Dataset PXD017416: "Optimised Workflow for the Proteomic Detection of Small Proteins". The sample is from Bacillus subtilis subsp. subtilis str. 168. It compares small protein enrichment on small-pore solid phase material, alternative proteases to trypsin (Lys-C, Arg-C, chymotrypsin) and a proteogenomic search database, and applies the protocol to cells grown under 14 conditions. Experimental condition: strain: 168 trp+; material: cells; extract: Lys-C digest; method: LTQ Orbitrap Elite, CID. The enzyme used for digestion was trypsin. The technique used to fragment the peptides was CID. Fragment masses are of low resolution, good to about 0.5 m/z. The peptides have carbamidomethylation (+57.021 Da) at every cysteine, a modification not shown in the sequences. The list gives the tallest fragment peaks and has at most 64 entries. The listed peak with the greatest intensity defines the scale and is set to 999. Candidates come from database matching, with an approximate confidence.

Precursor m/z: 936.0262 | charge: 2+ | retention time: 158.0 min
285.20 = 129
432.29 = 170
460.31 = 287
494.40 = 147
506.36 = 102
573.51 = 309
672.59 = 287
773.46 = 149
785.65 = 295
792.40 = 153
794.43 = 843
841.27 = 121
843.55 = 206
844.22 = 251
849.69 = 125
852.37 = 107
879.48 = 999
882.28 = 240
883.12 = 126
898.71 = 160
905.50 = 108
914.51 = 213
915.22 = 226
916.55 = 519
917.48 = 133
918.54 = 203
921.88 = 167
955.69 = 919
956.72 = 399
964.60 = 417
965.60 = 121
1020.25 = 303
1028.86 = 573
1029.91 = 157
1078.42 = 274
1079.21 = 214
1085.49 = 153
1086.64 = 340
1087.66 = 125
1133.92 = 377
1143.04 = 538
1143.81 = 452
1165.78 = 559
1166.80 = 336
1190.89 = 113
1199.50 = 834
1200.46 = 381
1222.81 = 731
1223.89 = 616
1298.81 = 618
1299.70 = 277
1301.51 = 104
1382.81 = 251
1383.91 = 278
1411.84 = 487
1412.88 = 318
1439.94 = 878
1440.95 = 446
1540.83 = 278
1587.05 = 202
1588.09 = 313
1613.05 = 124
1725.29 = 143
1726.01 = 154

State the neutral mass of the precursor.
First m/z − 1.00728, then × 2: 1870.038 Da.

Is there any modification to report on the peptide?
Yes, report carbamylation on the N-terminus.

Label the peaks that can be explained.
- 460.31: y(4)
- 573.51: y(5)
- 672.59: y(6)
- 785.65: y(7)
- 898.71: y(8)
- 955.69: y(9)
- 1165.78: y(11)
- 1222.81: y(12)
- 1382.81: y(13)
- 1439.94: y(14)
- 1587.05: y(15)
- 794.43: y(15)++
- 843.55: y(16)++
- 879.48: y(17)++
- 285.20: b(3)
- 432.29: b(4)
- 916.55: b(9)
- 1086.64: b(11)
- 1298.81: b(13)
- 1411.84: b(14)
- 1540.83: b(15)
- 917.48: b(9) M+1
- 956.72: y(9) M+1
- 1087.66: b(11) M+1
- 1166.80: y(11) M+1
- 1223.89: y(12) M+1
- 1299.70: b(13) M+1
- 1412.88: b(14) M+1
- 1440.95: y(14) M+1

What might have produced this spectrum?
(+43.01)-AAVFGCGPIGLLVIEALK (highly likely)

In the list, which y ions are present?
y4, y5, y6, y7, y8, y9, y11, y12, y13, y14, y15, y16 and y17.

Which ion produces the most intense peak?
m/z 879.48 is assigned as y(17)++, that is, the last 17 residues (AVFGCGPIGLLVIEALK), charge 2+.